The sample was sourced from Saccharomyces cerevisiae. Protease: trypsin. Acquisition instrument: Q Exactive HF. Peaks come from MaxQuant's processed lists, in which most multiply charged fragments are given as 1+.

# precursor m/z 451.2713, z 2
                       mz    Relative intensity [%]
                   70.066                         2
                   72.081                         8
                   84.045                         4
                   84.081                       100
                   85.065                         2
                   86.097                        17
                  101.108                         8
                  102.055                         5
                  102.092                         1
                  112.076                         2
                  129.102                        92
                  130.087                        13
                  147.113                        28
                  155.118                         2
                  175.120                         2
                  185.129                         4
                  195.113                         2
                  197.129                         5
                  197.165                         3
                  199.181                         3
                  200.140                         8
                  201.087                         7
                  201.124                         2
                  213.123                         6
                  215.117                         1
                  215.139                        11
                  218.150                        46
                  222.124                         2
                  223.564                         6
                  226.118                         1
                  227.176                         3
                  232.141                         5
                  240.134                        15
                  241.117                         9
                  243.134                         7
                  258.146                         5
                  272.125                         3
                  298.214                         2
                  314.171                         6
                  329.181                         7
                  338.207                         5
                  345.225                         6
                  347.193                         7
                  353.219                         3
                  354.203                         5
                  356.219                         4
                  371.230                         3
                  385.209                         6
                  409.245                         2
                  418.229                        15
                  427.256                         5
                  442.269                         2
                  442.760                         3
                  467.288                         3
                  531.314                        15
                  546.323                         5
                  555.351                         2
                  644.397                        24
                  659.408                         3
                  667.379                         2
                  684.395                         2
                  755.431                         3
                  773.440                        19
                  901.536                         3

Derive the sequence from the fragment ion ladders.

The neutral mass calculated from the precursor m/z 451.2713 and charge 2+ is 900.528 Da.

Here is the y series, read from the C-terminus and starting from water plus a proton (19.018):
y1 147.113: +128.095 = K
y2 218.150: +71.037 = A
y3 347.193: +129.043 = E
y4 418.229: +71.036 = A
y5 531.314: +113.085 = L/I
y6 644.397: +113.083 = L/I
y7 773.440: +129.043 = E
Last y -> MH+ (whole peptide): 128.10 = K

Take a proton (1.007) as the start and read the b series from the N-terminus:
b2 258.146: +257.139 = maybe E + K, or R + T; order not shown
b3 371.230: +113.084 = L/I
b5 555.351: +184.121 = maybe A + L/I; order not shown
b6 684.395: +129.044 = E
b7 755.431: +71.036 = A
Last b -> MH+ - H2O (whole peptide): 128.09 = K

Record: peptide KEILAEAK, matched; mass 900.528 Da, calculated. Caveat: nothing in these steps tells L from I.

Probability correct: 0.99
Identified fragments: 147.113 [y_1] | 218.150 [y_2] | 347.193 [y_3] | 418.229 [y_4] | 531.314 [y_5] | 644.397 [y_6] | 773.440 [y_7] | 258.146 [b_2] | 371.230 [b_3] | 555.351 [b_5] | 684.395 [b_6] | 755.431 [b_7] | 129.102 [y_1-H2O] | 130.087 [y_1-NH3] | 200.140 [y_2-H2O] | 201.124 [y_2-NH3] | 329.181 [y_3-H2O] | 240.134 [b_2-H2O] | 241.117 [b_2-NH3] | 353.219 [b_3-H2O] | 354.203 [b_3-NH3] | 467.288 [b_4-NH3] | 101.108 [a_1] | 442.269 [precursor-H2O++] | 442.760 [precursor-NH3++] | 901.536 [precursor] | 185.129 [int(LA)] | 199.181 [int(IL-CO)] | 201.087 [int(AE)] | 215.139 [int(EI-CO)] | 227.176 [int(IL)] | 243.134 [int(EI)] | 272.125 [int(AEA)] | 298.214 [int(ILA)] | 314.171 [int(LAE)] | 338.207 [int(EIL-H2O)] | 356.219 [int(EIL)] | 385.209 [int(LAEA)] | 427.256 [int(EILA)] | 84.045 [imm. E-H2O] | 84.081 [imm. K-NH3] | 86.097 [imm. L/I] | 102.055 [imm. E]